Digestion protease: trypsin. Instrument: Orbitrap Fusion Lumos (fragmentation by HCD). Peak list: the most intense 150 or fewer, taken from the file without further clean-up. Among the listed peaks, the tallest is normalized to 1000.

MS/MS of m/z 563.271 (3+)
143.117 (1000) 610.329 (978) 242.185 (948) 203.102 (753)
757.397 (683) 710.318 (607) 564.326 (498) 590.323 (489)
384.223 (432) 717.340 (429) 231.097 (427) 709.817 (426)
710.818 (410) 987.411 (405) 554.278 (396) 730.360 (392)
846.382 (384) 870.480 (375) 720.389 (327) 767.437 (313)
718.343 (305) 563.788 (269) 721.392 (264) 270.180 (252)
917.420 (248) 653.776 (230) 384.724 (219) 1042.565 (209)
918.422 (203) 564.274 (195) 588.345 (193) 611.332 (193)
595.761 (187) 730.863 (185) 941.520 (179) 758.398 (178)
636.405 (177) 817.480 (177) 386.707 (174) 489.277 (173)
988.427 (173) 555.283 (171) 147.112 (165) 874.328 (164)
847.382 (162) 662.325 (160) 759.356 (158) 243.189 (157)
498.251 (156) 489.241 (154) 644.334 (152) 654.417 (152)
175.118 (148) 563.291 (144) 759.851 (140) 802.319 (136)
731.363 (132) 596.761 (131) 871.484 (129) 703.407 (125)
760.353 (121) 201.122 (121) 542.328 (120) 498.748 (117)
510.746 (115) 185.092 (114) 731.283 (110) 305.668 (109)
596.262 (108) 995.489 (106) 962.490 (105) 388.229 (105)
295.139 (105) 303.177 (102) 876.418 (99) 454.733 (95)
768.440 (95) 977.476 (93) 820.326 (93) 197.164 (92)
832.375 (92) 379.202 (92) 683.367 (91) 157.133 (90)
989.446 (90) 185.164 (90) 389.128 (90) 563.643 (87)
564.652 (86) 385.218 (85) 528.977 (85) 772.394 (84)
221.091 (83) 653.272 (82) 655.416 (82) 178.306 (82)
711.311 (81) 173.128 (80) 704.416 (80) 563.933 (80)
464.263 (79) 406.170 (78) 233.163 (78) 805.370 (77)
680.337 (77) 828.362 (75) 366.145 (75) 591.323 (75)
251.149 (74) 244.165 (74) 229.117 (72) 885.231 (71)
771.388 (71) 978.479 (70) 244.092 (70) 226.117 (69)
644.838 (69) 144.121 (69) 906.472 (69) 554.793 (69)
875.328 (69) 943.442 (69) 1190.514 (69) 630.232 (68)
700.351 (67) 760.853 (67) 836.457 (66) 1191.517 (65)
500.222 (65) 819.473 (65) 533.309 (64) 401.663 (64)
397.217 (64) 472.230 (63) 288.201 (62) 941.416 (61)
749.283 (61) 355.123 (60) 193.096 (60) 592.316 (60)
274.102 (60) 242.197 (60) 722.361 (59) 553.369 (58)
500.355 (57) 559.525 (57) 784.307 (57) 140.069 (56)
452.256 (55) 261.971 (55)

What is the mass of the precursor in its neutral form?
1686.791 Da, found by subtracting 1.00728 from the m/z and multiplying the difference by 3.

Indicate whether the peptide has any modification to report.
Yes. To report: carbamidomethylation on the N-terminus.

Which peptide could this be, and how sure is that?
[+57.0215]-IVLDSDAAEYGGHQR, probability 85%

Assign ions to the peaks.
a1 (143.117), a1 isotope (144.121), y1 (175.118), a2 (242.185), a2 isotope (243.189), b2 (270.180), int. SDA (274.102), y2 (303.177), int. DSDA (389.128), y5 (554.278), y5 isotope (555.283), y11++ (595.761), y11++ isotope (596.262), y11++ 2nd isotope (596.761), y12++ (653.272), b6 (700.351), y13++ (709.817), y13++ isotope (710.318), y13++ 2nd isotope (710.818), y6 (717.340), y6 isotope (718.343), y14++ (759.356), y14++ isotope (759.851), y14++ 2nd isotope (760.353), y14++ 3rd isotope (760.853), b7 (771.388), y7 (846.382), y7 isotope (847.382), y8 (917.420), y8 isotope (918.422), y11 (1190.514), y11 isotope (1191.517)

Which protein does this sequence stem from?
1,4-alpha-glucan-branching enzyme (GBE1, Q04446), residues 648 to 662.

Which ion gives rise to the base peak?
The peak at m/z 143.117 is a1: the first residue (I), charge 1+, minus CO.

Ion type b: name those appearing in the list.
b2, b6 and b7.